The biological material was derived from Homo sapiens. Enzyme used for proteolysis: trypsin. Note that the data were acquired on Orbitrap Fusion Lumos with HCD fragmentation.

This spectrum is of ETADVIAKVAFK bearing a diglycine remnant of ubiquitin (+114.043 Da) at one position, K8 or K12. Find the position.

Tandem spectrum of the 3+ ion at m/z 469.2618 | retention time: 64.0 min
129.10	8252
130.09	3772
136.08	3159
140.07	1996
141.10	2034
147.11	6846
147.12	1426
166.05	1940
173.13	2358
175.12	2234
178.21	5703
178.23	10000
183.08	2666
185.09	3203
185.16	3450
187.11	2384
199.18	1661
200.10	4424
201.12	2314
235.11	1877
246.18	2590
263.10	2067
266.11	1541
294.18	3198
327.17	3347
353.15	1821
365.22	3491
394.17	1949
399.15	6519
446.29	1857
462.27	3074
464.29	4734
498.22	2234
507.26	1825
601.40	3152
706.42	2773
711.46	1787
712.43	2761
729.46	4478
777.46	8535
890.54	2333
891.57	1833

The site that agrees with y1 at 147.11, y3 at 365.22 and y4 at 464.29 is K8 and not K12. It is on K8, making the peptide ETADVIAK(+114.04)VAFK.

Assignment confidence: 99%
Assignments: 129.10 y1-H2O | 130.09 y1-NH3 | 147.11 y1 | 294.18 y2 | 365.22 y3 | 399.15 b4-H2O | 464.29 y4 | 498.22 b5-H2O | 706.42 y5 | 777.46 y6 | 890.54 y7